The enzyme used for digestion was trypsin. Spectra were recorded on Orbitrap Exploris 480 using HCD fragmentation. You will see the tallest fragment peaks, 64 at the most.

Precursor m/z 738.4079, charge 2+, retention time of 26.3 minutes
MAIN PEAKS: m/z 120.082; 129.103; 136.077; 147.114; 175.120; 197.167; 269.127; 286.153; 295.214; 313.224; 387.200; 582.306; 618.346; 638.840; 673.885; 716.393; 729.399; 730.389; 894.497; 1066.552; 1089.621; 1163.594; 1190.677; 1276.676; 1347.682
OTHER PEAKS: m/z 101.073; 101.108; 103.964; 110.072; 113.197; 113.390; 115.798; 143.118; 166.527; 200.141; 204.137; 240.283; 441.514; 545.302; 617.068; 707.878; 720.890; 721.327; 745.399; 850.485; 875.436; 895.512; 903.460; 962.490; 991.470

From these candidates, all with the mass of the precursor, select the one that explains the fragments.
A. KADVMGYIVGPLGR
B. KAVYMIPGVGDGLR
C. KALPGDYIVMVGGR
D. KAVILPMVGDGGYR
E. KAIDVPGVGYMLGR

C, namely KALPGDYIVMVGGR.

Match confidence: 99%
Annotated peaks: 175.120 [y1], 618.346 [y6], 894.497 [y8], 1066.552 [y10], 1163.594 [y11], 582.306 [y11 2+], 1276.676 [y12], 638.840 [y12 2+], 1347.682 [y13], 200.141 [b2], 313.224 [b3], 745.399 [b7], 295.214 [b3-H2O], 101.108 [a1], 729.399 [prec-H2O 2+], 136.077 [imm(Y)]